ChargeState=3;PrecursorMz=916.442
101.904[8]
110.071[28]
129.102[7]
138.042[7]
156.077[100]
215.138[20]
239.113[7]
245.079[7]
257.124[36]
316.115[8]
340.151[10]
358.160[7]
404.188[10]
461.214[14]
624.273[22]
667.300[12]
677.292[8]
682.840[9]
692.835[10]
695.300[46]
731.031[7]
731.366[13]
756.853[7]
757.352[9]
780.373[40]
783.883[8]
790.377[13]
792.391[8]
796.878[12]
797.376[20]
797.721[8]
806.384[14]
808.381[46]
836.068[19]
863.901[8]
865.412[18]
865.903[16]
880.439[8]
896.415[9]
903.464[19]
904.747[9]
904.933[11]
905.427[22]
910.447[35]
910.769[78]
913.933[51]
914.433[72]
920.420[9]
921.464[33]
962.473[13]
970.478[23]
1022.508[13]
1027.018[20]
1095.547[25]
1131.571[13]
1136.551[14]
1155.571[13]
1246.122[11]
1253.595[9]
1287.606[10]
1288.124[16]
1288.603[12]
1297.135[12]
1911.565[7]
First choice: ELDEAHILPHGGDQVNNKGVYGFTH
Assignment confidence: 99%
Modified residues: none; Elemental formula: C121H179N35O39; Calculated mass: 2746.3099 Da; Intensity explained: 83%; Residues the ladder does not order: E1-D3, E4-A5, G11-D13, G19-V20
Marked peaks:
101.904[8] <unknown>
110.071[28] <immonium H>
129.102[7] <unknown>
138.042[7] <unknown>
156.077[100] <y1>
215.138[20] <a2>
239.113[7] <y2-18>
245.079[7] <int DE>
257.124[36] <y2>
316.115[8] <int DEA>
340.151[10] <b3-18>
358.160[7] <b3>
404.188[10] <y3>
461.214[14] <y4>
624.273[22] <y5>
667.300[12] <a6>
677.292[8] <b6-18>
682.840[9] <unknown>
692.835[10] <b13^2>
695.300[46] <b6>
731.031[7] <unknown>
731.366[13] <unknown>
756.853[7] <b14^2>
757.352[9] <b14^2 iso1>
780.373[40] <y7>
783.883[8] <unknown>
790.377[13] <b7-18>
792.391[8] <unknown>
796.878[12] <y15^2>
797.376[20] <b15-18^2>
797.721[8] <unknown>
806.384[14] <b15^2>
808.381[46] <b7>
836.068[19] <unknown>
863.901[8] <unknown>
865.412[18] <y16^2>
865.903[16] <unknown>
880.439[8] <unknown>
896.415[9] <unknown>
903.464[19] <b8-18>
904.747[9] <unknown>
904.933[11] <y17-18^2>
905.427[22] <y17-17^2>
910.447[35] <precursor-18^3>
910.769[78] <precursor-17^3>
913.933[51] <y17^2>
914.433[72] <y17^2 iso1>
920.420[9] <b17^2>
921.464[33] <b8>
962.473[13] <unknown>
970.478[23] <y18^2>
1022.508[13] <y9>
1027.018[20] <y19^2>
1095.547[25] <y20^2>
1131.571[13] <unknown>
1136.551[14] <y10>
1155.571[13] <b10>
1246.122[11] <b23^2>
1253.595[9] <unknown>
1287.606[10] <b24-18^2>
1288.124[16] <b24-17^2>
1288.603[12] <unknown>
1297.135[12] <unknown>
1911.565[7] <unknown>

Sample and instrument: organism=Eubacterium maltosivorans. Experimental condition: material: cells; medium: basal medium with 2.5 g/L peptone and 2.5 g/L yeast extract; time: late exponential phase. Proteins were subjected to digestion with trypsin. Instrument = Orbitrap Exploris 480; fragmentation = HCD.